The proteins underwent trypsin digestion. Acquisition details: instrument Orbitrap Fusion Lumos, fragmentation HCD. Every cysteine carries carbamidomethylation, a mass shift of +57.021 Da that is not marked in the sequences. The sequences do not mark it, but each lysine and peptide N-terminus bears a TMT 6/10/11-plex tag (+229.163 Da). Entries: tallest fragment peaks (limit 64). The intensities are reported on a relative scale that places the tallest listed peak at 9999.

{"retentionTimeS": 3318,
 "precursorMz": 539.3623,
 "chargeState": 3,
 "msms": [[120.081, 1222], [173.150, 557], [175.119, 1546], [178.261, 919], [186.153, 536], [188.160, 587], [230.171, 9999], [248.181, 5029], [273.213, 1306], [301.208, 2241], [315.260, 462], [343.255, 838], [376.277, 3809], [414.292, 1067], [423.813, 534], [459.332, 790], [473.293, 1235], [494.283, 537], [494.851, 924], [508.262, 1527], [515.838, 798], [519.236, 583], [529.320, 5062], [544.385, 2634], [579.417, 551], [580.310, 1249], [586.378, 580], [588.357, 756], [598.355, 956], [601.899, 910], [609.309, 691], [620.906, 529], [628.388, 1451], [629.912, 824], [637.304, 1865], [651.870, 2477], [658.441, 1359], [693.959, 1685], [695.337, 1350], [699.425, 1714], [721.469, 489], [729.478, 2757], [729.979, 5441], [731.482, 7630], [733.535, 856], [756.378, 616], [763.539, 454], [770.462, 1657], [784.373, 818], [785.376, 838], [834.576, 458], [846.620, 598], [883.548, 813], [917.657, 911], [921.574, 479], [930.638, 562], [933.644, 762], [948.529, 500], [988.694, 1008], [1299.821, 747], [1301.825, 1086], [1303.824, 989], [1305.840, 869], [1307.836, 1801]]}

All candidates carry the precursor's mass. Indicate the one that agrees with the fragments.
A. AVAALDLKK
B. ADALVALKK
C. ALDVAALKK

The answer is C, ALDVAALKK.

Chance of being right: 0.99
Annotation: tag ion (230.17) | b3 (529.32) | y1 (376.28) | y6++ (544.39) | b1 (301.21) | b5 (699.43) | b6 (770.46) | b4 (628.39) | y8++ (658.44) | a1 (273.21) | b2 (414.29) | y5 (988.69) | y5++ (494.85) | y4 (917.66) | y7++ (601.90) | y2 (733.54) | b7 (883.55) | y4++ (459.33) | y3 (846.62) | y3++ (423.81) | b8++ (620.91)